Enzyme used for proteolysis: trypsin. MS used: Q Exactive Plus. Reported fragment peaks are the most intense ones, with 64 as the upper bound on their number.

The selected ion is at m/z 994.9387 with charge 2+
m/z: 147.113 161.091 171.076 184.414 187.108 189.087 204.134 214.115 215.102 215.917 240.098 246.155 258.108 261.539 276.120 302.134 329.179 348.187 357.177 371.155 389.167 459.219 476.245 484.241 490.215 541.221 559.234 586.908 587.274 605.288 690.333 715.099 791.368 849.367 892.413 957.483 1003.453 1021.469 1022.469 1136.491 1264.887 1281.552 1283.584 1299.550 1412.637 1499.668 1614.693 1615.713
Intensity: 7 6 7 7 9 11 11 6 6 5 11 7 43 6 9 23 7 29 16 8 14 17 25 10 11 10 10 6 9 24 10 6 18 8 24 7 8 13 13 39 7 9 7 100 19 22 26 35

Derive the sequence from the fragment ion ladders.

The precursor m/z of 994.9387 at charge 2+ translates to a neutral mass of 1987.863 Da.

y ions read from the C-terminal end; the starting point is water plus a proton (19.018):
y1 147.113: +128.095 = K
y2 204.134: +57.021 = G
y4 348.187: +144.053 = a gap that could be G + S
y5 476.245: +128.058 = Q
y6 605.288: +129.043 = E
y7 791.368: +186.080 = W
y8 892.413: +101.045 = T
y9 1021.469: +129.056 = E
y10 1136.491: +115.022 = D
y11 1299.550: +163.059 = Y
y12 1412.637: +113.087 = L/I
y13 1499.668: +87.031 = S
y14 1614.693: +115.025 = D
Delta (MH+ - last y): 374.18 = a gap, not read here

Starting from a proton (1.007), the b series reads from the N-terminus:
b2 189.087: +188.080 = a gap that could be G + M, or S + T
b3 276.120: +87.033 = S
b5 490.215: +214.095 = a gap that could be D + V
b7 690.333: +200.118 = a gap that could be L/I + S, or T + V

From b 276.120, y 1614.693 and the neutral mass: 99.06 = V

Combined: [188.080]SVDSLYDETWEQ[144.053]GK. These steps give only the mass of each gap. L stands for leucine or isoleucine, which have the same mass.

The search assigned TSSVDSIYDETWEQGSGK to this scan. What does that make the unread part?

TS weighs 188.080, for the gap of 188.080.
GS weighs 144.053, for the gap of 144.053.
Peptide mass: 1987.865 Da (calculated).

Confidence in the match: 0.99
What each peak is: y1 (147.113); y2 (204.134); y4 (348.187); y5 (476.245); y6 (605.288); y7 (791.368); y8 (892.413); y9 (1021.469); y10 (1136.491); y11 (1299.550); y12 (1412.637); y13 (1499.668); y14 (1614.693); b2 (189.087); b3 (276.120); b5 (490.215); b7 (690.333); y2-17 (187.108); y5-17 (459.219); y6-18 (587.274); y9-18 (1003.453); y11-18 (1281.552); b2-18 (171.076); b3-18 (258.108); b4-18 (357.177); b6-18 (559.234); a2 (161.091); internal-VD (215.102); internal-SVD (302.134); internal-SSVD (389.167); y9+i (1022.469)